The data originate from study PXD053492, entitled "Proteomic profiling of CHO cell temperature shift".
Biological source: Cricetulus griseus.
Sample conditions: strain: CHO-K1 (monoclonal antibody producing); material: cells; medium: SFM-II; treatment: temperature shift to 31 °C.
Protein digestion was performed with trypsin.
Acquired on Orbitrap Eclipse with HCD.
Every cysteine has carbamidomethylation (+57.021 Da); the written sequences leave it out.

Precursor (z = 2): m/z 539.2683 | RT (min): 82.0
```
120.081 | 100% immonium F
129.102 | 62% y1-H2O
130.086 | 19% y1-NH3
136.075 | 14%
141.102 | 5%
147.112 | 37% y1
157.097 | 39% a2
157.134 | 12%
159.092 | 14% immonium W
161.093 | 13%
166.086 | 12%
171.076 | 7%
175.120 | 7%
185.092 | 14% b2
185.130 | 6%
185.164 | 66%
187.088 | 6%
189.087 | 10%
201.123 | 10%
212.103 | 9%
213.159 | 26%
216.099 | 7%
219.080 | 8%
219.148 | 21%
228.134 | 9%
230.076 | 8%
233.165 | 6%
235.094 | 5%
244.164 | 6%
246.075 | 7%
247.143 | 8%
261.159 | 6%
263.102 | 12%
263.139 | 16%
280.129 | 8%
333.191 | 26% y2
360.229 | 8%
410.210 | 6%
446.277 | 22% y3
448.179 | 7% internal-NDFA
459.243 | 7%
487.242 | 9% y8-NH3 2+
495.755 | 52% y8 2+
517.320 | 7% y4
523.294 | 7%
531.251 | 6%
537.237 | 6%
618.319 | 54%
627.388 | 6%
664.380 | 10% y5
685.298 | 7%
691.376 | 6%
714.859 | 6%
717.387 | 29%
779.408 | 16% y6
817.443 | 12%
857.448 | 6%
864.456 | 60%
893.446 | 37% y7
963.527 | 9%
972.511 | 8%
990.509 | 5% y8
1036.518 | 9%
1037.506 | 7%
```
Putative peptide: SPNDFALWK
P(correct): 0.99
Also possible: none in contention
Elemental formula: C51H72N12O14
Precursor error: -6.5 ppm
Stretches of unproven order: none